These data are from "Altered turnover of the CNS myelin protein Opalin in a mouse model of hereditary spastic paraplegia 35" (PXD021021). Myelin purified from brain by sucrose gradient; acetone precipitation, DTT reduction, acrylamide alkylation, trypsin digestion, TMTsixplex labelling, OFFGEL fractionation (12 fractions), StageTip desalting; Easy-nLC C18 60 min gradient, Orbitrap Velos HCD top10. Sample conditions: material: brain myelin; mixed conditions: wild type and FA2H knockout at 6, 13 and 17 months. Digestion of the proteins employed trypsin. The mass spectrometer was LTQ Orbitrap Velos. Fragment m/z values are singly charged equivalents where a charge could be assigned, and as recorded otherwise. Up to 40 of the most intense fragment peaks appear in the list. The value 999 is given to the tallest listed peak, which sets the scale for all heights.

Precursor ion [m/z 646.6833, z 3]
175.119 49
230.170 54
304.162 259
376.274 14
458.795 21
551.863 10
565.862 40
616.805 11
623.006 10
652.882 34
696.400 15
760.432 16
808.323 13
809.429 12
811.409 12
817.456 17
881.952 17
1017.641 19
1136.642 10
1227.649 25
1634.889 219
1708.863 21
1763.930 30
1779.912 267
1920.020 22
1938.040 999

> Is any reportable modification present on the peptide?
Yes. To be listed: a TMT 6/10/11-plex tag on the N-terminus, a TMT 6/10/11-plex tag on K3 and propionamide on C7.

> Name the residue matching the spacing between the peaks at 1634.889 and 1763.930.
Gap of 129.041 observed, consistent with residue mass 129.043 for glutamate (E).

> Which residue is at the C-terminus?
Arginine, i.e. R.

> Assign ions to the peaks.
175.119 y(1) +R
304.162 y(2) +E
808.323 y(6)
458.795 b(4)++
1017.641 b(5) +T
565.862 b(6)++ +I
652.882 b(7)++ +C(pam)
696.400 b(8)++ +S
760.432 b(9)++ +Q
1634.889 b(10) +D
1763.930 b(11) +E
809.429 b(10)-NH3++
1938.040 prec
230.170 cleaved tag

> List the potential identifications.
(tmt)-SIK(tmt)ETIC(pam)SQDER
Confidence in the match: very strong

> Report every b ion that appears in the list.
b4, b5, b6, b7, b8, b9, b10 and b11.

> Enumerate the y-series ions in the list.
y1, y2 and y6.